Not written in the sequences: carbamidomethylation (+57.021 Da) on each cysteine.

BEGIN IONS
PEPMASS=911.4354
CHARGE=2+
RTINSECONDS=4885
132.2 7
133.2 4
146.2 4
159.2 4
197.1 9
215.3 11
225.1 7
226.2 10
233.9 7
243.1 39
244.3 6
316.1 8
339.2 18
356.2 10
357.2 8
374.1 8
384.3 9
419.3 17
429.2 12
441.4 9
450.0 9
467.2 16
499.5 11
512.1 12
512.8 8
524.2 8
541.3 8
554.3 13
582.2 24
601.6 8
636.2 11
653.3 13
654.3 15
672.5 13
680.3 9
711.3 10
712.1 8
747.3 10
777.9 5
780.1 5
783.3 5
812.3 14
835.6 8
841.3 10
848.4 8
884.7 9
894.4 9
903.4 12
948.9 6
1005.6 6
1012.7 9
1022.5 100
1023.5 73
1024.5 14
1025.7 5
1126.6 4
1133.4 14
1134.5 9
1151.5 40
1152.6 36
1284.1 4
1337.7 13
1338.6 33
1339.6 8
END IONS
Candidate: ELNQWEPLTEYGQSK 0.99
Calculated monoisotopic mass: 1820.8581 Da | Backbone bonds with an ion: 9 of 14 | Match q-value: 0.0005 | Residues the ladder does not order: E1-L2, N3-Q4, P7-L8, G12-Q13, S14-K15
Assignments: y2 = 233.9, y4 = 419.3, y5 = 582.2, y6 = 711.3, y7 = 812.3, y9 = 1022.5, y9++ = 512.1, y10 = 1151.5, y11 = 1337.7, b2 = 243.1, y9-NH3 = 1005.6, b2-H2O = 225.1, b3-H2O = 339.2, b4-H2O = 467.2, b5-H2O = 653.3, b5-NH3 = 654.3, b6-NH3 = 783.3, a2 = 215.3, imm. W = 159.2, y9 iso1 = 1023.5, y10 iso1 = 1152.6

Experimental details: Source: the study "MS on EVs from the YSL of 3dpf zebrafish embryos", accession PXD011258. The sample is from Danio rerio. Sample details: material: extracellular vesicles. Digest: trypsin. Precursors were fragmented using HCD; instrument: LTQ Orbitrap. MS2 resolution: low (0.5 m/z tolerance).